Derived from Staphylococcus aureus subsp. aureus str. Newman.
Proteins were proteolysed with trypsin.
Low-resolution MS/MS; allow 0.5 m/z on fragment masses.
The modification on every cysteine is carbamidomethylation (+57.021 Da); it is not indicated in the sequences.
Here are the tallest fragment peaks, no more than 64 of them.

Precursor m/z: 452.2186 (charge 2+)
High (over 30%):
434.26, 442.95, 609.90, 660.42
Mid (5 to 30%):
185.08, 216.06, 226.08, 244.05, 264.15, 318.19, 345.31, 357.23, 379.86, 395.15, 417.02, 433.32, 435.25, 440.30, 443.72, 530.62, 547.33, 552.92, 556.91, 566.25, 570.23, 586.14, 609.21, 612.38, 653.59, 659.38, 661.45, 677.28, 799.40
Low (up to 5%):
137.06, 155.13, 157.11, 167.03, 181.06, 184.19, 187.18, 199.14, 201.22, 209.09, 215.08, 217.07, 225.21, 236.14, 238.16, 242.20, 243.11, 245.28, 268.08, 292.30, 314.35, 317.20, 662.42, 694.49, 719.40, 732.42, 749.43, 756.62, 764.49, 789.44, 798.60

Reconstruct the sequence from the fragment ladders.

The precursor at m/z 452.2186 with charge 2+ has a neutral mass of 902.423 Da.

y ladder as read from the C-terminus, with water plus a proton (19.018) as the base:
y? 155.13: +136.11 = a gap that this step does not resolve
y? 318.19: +163.06 = Y
y? 433.32: +115.13 = D
y? 547.33: +114.01 = N
y? 660.42: +113.09 = L/I
y? 789.44: +129.02 = E
Going from the last y ion to the whole peptide (MH+): 113.99 = N

Here is the b series, read from the N-terminus and starting from a proton (1.007):
b2 244.05: +243.04 = a gap consistent with D + K/Q, or E + N, or G + W, or R + S
b3 357.23: +113.18 = L/I
b? 749.43: +392.20 = a gap that this step does not resolve
Subtracting water and the last b ion from MH+: 135.99 = a gap that this step does not resolve

Together the steps give NELNDY[136.11], with each open stretch written as its mass. L is written for L/I.

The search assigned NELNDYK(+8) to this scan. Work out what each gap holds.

136.11 = K(+8) (calculated 136.109)
Calculated mass 902.423 Da; observed 902.423 Da.

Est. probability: 0.99
Matched peaks: 155.13 -> y1 | 216.06 -> a2 | 226.08 -> b2-H2O | 244.05 -> b2 | 318.19 -> y2 | 357.23 -> b3 | 395.15 -> y6^2 | 433.32 -> y3 | 442.95 -> precursor-H2O^2 | 547.33 -> y4 | 660.42 -> y5 | 661.45 -> y5 13C | 732.42 -> b6-NH3 | 749.43 -> b6 | 789.44 -> y6